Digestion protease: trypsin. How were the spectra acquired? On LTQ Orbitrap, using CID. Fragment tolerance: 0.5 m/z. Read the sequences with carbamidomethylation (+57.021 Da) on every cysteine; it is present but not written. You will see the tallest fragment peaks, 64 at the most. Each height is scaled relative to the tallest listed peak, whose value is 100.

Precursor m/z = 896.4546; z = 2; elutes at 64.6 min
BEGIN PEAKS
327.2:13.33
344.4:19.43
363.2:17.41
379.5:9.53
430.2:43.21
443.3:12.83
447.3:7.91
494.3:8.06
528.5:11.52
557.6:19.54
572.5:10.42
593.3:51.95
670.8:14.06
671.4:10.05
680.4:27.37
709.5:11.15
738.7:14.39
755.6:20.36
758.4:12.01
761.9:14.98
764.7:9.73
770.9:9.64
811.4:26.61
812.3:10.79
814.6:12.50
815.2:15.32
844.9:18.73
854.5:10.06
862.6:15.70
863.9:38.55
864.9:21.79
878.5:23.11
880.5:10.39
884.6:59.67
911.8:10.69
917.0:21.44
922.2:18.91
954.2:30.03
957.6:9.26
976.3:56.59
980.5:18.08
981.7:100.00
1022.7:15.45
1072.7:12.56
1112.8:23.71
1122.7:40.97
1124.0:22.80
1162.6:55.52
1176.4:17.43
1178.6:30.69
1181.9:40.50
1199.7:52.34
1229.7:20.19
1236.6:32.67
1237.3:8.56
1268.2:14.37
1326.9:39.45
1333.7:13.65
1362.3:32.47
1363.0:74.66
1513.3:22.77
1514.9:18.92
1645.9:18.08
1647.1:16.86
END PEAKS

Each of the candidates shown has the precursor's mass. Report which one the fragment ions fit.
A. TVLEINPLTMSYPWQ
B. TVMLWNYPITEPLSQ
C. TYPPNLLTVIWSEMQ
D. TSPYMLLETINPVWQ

Candidate A. Count of matched b and y ions: 14 for A, 2 for B, 6 for C and 1 for D.

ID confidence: 0.99
Annotated peaks: 430.2 -> y3 | 443.3 -> b4 | 528.5 -> a5 | 593.3 -> y4 | 680.4 -> y5 | 811.4 -> y6 | 812.3 -> y6 M+1 | 862.6 -> b8-H2O | 880.5 -> b8 | 981.7 -> b9 | 1112.8 -> b10 | 1122.7 -> y9 | 1199.7 -> b11 | 1236.6 -> y10 | 1363.0 -> b12 | 1645.9 -> b14